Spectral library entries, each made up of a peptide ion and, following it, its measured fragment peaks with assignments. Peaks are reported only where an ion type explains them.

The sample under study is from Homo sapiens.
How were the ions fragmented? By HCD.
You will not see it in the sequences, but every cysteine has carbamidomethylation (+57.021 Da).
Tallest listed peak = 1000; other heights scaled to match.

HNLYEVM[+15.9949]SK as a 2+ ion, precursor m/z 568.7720
#1 110.0712=1000 [immonium H]
#2 129.1020=196 [y1-H2O]
#3 147.1120=106 [y1]
#4 234.1440=217 [y2]
#5 235.0818=129 [b2-NH3]
#6 252.1083=438 [b2]
#7 347.1817=169 [b3-H2O]
#8 365.1900=142 [b3]
#9 381.1773=102 [y3]
#10 528.2608=107 [b4]
#11 536.7735=350 [prec-CH4SO²⁺]
#12 560.2614=94 [prec-NH3²⁺]
#13 657.2942=127 [b5]
#14 708.3555=97 [y6-CH4SO]
#15 756.3620=161 [b6]
#16 772.3557=187 [y6]
#17 821.4371=156 [y7-CH4SO]
#18 885.4296=151 [y7]
#19 935.4832=214 [y8-CH4SO]
#20 999.4752=276 [y8]
P(correct): 0.99

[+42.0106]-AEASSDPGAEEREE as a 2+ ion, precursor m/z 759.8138
#1 102.0551=217 [immonium E]
#2 114.0549=240 [b1]
#3 130.0499=28 [y1-H2O]
#4 155.0812=58 [internal PG]
#5 159.0759=49 [internal AS]
#6 201.0863=34 [internal EA]
#7 226.1176=37 [internal PGA]
#8 243.0970=553 [b2]
#9 270.1080=74 [internal DPG]
#10 286.1403=31 [a3]
#11 288.1187=30 [internal EAS]
#12 314.1339=337 [b3]
#13 355.1600=40 [internal PGAE]
#14 361.1340=26 [internal ASSD]
#15 383.1557=88 [b4-H2O]
#16 401.1673=55 [b4]
#17 433.2014=99 [y3]
#18 458.7028=102 [y8²⁺]
#19 562.2460=138 [y4]
#20 691.2867=76 [y5]
#21 762.3285=55 [y6]
#22 819.3467=94 [y7]
#23 898.3840=43 [y8-H2O]
#24 899.3716=53 [y8-NH3]
#25 916.3995=1000 [y8]
#26 1031.4263=37 [y9]
#27 1118.4550=46 [y10]
#28 1205.4838=58 [y11]
P(correct): 0.99